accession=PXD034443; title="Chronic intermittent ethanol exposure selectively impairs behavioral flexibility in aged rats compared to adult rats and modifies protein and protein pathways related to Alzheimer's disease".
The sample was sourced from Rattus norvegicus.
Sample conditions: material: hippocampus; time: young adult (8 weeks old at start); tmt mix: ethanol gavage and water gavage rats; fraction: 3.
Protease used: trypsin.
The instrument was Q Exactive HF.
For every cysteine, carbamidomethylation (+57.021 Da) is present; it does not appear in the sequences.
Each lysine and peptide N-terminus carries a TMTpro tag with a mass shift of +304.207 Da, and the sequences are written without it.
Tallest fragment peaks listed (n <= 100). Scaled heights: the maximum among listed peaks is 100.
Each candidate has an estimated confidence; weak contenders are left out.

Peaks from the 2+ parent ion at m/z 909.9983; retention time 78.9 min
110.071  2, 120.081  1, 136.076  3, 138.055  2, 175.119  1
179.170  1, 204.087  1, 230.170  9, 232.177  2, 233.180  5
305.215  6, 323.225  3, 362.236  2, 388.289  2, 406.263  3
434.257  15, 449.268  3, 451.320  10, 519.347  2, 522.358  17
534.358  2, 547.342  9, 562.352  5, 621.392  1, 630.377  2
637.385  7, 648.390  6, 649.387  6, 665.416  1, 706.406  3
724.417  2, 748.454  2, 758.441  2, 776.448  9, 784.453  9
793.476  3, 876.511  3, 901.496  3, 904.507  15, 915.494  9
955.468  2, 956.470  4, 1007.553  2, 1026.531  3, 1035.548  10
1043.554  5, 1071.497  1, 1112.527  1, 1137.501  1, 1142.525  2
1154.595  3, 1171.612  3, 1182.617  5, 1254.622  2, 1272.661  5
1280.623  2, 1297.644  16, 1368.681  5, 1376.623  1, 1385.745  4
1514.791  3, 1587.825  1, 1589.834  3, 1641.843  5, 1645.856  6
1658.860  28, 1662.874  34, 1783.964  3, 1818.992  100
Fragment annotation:
- 120.081: immonium F
- 305.215: cleaved tag
- 406.263: a1
- 434.257: b1
- 451.320: y1
- 519.347: a2
- 522.358: y2
- 547.342: b2
- 630.377: b3-H2O
- 637.385: y3
- 648.390: b3
- 748.454: a4
- 758.441: b4-H2O
- 776.448: b4
- 784.453: y4
- 876.511: a5
- 904.507: b5
- 915.494: y5
- 1007.553: a6
- 1026.531: y6-NH3
- 1035.548: b6
- 1043.554: y6
- 1154.595: y7-NH3
- 1171.612: y7
- 1182.617: b7
- 1272.661: y8
- 1280.623: b8-NH3
- 1297.644: b8
- 1368.681: b9
- 1385.745: y9
- 1818.992: precursor
Hits:
#1 ELTQQMFDAK | confident
Modifications: only the fixed ones
Molecular formula: C68[13C]14H133N15[15N]4O24S
Monoisotopic mass: 1817.9843 Da
Precursor error: -1.2 ppm
Explained intensity: 65%
Bonds covered: 9 of 9
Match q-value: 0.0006
Observed mass: 1817.982 Da
Stretches of unproven order: none